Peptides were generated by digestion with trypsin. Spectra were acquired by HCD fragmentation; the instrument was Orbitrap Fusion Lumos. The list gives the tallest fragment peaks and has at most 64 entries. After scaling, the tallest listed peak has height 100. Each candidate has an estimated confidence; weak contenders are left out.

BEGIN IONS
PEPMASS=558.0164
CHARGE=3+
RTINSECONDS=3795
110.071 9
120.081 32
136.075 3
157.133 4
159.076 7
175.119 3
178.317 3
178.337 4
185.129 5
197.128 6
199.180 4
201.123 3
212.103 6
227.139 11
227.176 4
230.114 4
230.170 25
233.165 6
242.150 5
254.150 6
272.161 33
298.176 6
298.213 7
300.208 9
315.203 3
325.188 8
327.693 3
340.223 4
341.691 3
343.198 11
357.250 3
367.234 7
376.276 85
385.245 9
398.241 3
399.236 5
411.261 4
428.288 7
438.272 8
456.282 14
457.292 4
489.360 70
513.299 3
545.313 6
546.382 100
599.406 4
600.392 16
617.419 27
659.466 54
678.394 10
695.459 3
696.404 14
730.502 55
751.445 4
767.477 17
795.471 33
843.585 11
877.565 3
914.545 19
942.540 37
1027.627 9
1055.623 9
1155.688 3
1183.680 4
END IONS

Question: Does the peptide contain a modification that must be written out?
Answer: Yep: a TMT 6/10/11-plex tag on K12.

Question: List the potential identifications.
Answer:
1. IERPVTVFLQLK(+229.16), probability 99%

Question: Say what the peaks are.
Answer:
m/z 376.28: y1
m/z 489.36: y2
m/z 617.42: y3
m/z 730.50: y4
m/z 877.57: y5
m/z 399.24: b3
m/z 696.40: b6
m/z 795.47: b7
m/z 398.24: b7^2
m/z 942.54: b8
m/z 1055.62: b9
m/z 1183.68: b10
m/z 599.41: y3-H2O
m/z 600.39: y3-NH3
m/z 678.39: b6-H2O
m/z 767.48: a7
m/z 914.55: a8
m/z 1027.63: a9
m/z 1155.69: a10
m/z 197.13: internal PV
m/z 201.12: internal VT
m/z 242.15: internal LQ
m/z 298.18: internal PVT
m/z 120.08: immonium F
m/z 230.17: whole tag